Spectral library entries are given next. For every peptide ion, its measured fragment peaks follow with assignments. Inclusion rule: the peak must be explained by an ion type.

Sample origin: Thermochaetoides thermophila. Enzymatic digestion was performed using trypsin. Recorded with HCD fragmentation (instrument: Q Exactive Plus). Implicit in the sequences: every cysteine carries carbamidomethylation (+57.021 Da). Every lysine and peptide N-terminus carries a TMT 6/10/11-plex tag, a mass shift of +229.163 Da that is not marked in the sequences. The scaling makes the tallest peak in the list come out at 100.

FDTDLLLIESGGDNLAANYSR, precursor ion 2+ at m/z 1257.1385
175.118 10 y1
230.169 29 whole tag
262.150 6 y2
349.242 9 a1
377.237 13 b1
408.185 4 y3-NH3
425.212 3 y3
492.264 42 b2
522.229 4 y4-NH3
539.256 5 y4
565.317 4 a3
593.313 8 b3
610.293 7 y5
664.309 3 y6-NH3
681.327 8 y6
708.338 100 b4
793.429 7 a5
794.418 4 y7
821.422 55 b5
891.433 5 y8-NH3
906.511 8 a6
908.456 49 y8
934.506 69 b6
1019.599 4 a7
1047.590 52 b7
1080.504 4 y10
1137.524 11 y11
1160.673 22 b8
1224.555 27 y12
1248.130 11 parent-H2O^2+
1248.629 22 parent-NH3^2+
1289.714 11 b9
1335.588 3 y13-H2O
1353.598 29 y13
1466.684 22 y14
1579.767 17 y15
1605.816 5 b13
1805.924 7 y17
ID confidence: 99%

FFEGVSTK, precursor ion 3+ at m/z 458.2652
102.055 4 imm. E
120.080 4 imm. F
161.092 4 int ST-CO
171.076 2 int ST-H2O
187.107 1 int VS
189.087 3 int ST
230.170 16 whole tag
239.165 3 y2^2+
273.675 5 y3-H2O^2+
349.243 6 a1
376.275 43 y1
377.238 20 b1
477.322 28 y2
496.311 5 a2
524.306 28 b2
546.338 3 y3-H2O
564.354 62 y3
625.353 7 a3
653.349 30 b3
663.422 1 y4
682.375 4 a4
692.358 3 b4-H2O
710.370 100 b4
720.444 1 y5
781.443 9 a5
809.438 8 b5
878.459 3 b6-H2O
ID confidence: 99%

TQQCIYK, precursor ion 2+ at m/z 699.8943
230.170 100 whole tag
303.222 16 a1
331.217 36 b1
376.275 65 y1
431.281 7 a2
459.276 30 b2
539.338 66 y2
559.338 14 a3
587.334 29 b3
652.424 24 y3
690.889 28 parent-H2O^2+
691.383 47 parent-NH3^2+
691.883 47 parent-NH3^2+ isotope
719.369 21 a4
747.365 46 b4
812.454 45 y4
832.453 16 a5
860.448 46 b5
923.482 8 y5-NH3
940.511 35 y5
995.519 7 a6
1023.512 30 b6
1051.549 9 y6-NH3
1068.569 35 y6
ID confidence: 99%

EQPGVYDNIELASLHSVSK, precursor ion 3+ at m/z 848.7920
110.071 24 imm. H
136.075 8 imm. Y
225.098 6 int HS
230.170 18 whole tag
279.097 5 int YD
338.183 4 int SLH
359.212 12 b1
376.275 16 y1
384.731 12 y5-H2O^2+
393.139 11 int YDN
393.736 31 y5^2+
459.276 5 a2
463.307 43 y2
487.270 40 b2
493.793 5 y7^2+
529.314 7 y8^2+
532.238 4 int PGVYD
562.375 35 y3
585.856 6 y9^2+
641.344 11 b4
646.284 6 int PGVYDN
649.407 100 y4
712.418 6 a5
740.414 64 b5
768.456 6 y5-H2O
786.466 80 y5
842.792 16 parent-H2O^3+
899.551 17 y6
903.477 20 b6
948.486 8 b15^2+
982.999 5 b16-H2O^2+
986.583 33 y7
992.004 7 b16^2+
1018.504 30 b7
1029.556 13 y17^2+
1032.538 4 b17-H2O^2+
1057.618 25 y8
1132.545 50 b8
1170.705 10 y9
1245.630 16 b9
1299.747 11 y10
1374.672 24 b10
1487.751 6 b11
1558.798 6 b12
1645.826 4 b13
ID confidence: 99%